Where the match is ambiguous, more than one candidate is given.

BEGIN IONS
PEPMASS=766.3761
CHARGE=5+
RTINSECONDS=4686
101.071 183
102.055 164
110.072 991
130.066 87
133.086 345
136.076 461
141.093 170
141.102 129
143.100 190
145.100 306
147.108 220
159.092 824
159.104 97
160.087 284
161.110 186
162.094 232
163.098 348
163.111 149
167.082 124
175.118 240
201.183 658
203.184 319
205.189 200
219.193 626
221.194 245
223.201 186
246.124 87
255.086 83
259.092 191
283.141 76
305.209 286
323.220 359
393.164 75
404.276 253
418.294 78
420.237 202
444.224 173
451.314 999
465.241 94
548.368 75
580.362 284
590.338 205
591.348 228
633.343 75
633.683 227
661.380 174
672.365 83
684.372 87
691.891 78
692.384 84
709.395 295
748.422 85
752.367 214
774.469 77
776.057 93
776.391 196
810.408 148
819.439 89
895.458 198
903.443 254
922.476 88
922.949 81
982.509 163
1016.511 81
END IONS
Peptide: [+304.2054]-DGWHSWPIAHQWPQGPSAVDAAFSWEEK[+304.2054], fairly confident, 85%
PTMs: an iTRAQ 8-plex tag on the N-terminus and an iTRAQ 8-plex tag on K28; Theoretical neutral mass: 3826.8742 Da; Precursor error: -7.9 ppm; Intensity explained: 33%; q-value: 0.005; Protein match: Hemopexin (HPX, P02790); Neutral mass: 3826.844 Da; Stretches of unproven order: G2-S5, W6-Q11, P13-F23, S24-W25
Identified fragments:
451.314: y1
110.072: immonium H
159.092: immonium W
709.395: y3
580.362: y2
903.443: b12++
420.237: b1
101.071: immonium Q
444.224: b5++
102.055: immonium E
982.509: y5
810.408: b11++
692.384: y3-NH3
283.141: int(PQG)

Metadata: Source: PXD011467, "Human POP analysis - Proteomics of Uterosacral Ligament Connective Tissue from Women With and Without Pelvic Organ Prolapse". The sample is from Homo sapiens. Recorded for this sample: material: uterosacral ligament connective tissue. Digestion enzyme: trypsin. Spectrometer: Q Exactive.